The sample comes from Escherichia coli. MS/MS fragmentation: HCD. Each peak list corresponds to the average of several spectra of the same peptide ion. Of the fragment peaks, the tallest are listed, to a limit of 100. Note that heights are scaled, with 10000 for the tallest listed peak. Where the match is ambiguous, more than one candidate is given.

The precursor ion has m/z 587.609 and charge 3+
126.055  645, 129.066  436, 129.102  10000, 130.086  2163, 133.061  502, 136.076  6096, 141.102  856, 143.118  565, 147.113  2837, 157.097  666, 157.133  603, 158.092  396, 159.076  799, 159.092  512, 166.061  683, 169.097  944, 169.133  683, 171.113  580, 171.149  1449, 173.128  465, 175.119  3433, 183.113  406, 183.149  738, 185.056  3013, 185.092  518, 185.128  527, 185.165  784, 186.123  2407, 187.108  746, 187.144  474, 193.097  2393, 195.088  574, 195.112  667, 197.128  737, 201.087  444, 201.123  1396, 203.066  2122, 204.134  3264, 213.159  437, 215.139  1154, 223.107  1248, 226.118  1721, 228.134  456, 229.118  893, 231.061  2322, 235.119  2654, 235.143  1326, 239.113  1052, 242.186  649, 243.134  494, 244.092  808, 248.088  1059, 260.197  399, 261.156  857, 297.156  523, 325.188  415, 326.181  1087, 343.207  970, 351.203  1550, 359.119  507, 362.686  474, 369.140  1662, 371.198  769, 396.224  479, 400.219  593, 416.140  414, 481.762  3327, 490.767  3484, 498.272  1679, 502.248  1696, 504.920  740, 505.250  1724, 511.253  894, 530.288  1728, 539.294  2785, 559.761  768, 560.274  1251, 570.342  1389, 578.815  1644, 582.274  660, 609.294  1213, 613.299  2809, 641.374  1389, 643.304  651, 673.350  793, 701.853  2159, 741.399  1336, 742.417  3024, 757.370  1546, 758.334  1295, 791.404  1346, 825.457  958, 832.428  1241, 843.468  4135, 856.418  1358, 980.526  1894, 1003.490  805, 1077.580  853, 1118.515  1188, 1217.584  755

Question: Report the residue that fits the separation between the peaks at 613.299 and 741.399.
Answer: gap=128.100; residue=lysine (K); residue mass=128.095

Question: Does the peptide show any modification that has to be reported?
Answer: Yes. On the peptide: deamidation on N1.

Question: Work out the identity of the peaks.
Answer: y1 147.113, y2 204.134, y3 351.203, y4 498.272, y5 613.299, y6 741.399, y6^2 371.198, y7 856.418, y8 1003.490, y8^2 502.248, y9 1118.515, y9^2 559.761, y10 1217.584, y10^2 609.294, y12^2 701.853, b2 231.061, b3 359.119, b4 416.140, b6 643.304, b7 758.334, y1-H2O 129.102, y1-NH3 130.086, y2-H2O 186.123, y2-NH3 187.108, y6-NH3^2 362.686, y13-NH3^2 757.370, a2 203.066, int(GKVD) 400.219

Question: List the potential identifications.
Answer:
1) N[+0.9840]DQGKVDFDKDFFGK, 99%

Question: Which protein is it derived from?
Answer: Asparagine--tRNA ligase (asnS, P0A8M0), residues 190 to 204.

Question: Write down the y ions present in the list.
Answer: y1, y2, y3, y4, y5, y6, y7, y8, y9, y10 and y12.

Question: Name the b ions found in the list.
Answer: b2, b3, b4, b6 and b7.